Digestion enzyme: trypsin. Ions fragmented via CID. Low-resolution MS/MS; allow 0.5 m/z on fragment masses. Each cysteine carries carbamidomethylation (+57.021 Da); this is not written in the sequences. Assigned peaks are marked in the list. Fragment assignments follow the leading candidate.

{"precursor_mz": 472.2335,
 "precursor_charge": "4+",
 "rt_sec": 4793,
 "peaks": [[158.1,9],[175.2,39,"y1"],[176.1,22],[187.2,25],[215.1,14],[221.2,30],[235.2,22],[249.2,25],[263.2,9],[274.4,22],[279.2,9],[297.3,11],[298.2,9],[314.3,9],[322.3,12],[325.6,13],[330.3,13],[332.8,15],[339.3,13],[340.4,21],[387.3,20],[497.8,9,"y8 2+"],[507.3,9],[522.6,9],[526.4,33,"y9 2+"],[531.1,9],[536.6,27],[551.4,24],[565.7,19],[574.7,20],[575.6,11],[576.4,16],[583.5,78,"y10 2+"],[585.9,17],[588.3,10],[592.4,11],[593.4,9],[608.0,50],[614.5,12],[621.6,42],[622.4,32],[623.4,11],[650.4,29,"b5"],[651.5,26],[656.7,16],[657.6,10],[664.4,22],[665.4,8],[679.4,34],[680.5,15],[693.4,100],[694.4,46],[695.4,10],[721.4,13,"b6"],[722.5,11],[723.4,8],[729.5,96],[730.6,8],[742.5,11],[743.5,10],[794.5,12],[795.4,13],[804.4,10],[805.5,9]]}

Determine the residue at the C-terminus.
R = arginine.

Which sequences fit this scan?
IM(ox)FQNANGLGFEVHHR
Confidence: 0.98